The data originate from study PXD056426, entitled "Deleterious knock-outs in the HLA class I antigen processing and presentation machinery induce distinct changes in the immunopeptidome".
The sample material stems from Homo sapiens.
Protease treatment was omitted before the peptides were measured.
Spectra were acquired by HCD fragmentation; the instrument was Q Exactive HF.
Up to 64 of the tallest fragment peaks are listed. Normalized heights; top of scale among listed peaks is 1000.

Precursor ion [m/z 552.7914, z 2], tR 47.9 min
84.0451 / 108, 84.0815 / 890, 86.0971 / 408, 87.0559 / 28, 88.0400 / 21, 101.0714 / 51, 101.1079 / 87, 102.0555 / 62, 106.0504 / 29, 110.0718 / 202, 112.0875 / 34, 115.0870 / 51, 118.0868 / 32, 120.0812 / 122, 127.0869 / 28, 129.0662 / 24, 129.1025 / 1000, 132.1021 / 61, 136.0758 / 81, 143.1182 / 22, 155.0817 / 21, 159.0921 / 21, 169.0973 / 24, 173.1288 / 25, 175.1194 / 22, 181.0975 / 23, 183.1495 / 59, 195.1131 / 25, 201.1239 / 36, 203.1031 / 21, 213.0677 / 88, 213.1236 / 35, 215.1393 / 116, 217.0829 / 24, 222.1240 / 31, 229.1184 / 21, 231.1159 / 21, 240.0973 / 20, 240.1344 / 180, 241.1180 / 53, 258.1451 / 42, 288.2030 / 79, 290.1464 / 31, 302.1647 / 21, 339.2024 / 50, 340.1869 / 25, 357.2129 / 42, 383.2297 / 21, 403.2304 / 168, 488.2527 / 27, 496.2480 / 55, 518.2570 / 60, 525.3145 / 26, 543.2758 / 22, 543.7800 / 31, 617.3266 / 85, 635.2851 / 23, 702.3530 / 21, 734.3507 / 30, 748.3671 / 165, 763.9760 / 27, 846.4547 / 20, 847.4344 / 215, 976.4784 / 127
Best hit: KEVMVDDRL, very strong
Modified residues: none
Molecular formula: C46H81N13O16S
Theoretical neutral mass: 1103.5645 Da
Error: +3.4 ppm
Matched intensity: 54%
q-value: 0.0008
Protein match: Ras-related protein Rab-7a (RAB7A, P51149)
Residues: 48-56
Fragment ions: {"K-17 immonium": 84.0815, "L/I immonium": 86.0971, "y7": 847.4344, "b2-18": 240.1344, "y3": 403.2304, "y6": 748.3671, "y8": 976.4784, "E-18 immonium": 84.0451, "a1": 101.1079, "y5": 617.3266, "y2": 288.2030, "E immonium": 102.0555, "y1": 132.1021, "y4": 518.2570, "b2-17": 241.1180, "b3-18": 339.2024, "b3": 357.2129, "b2": 258.1451, "R-17 immonium": 112.0875, "precursor-18(2+)": 543.7800, "b4": 488.2527, "b3-17": 340.1869, "D immonium": 88.0400, "b6": 702.3530}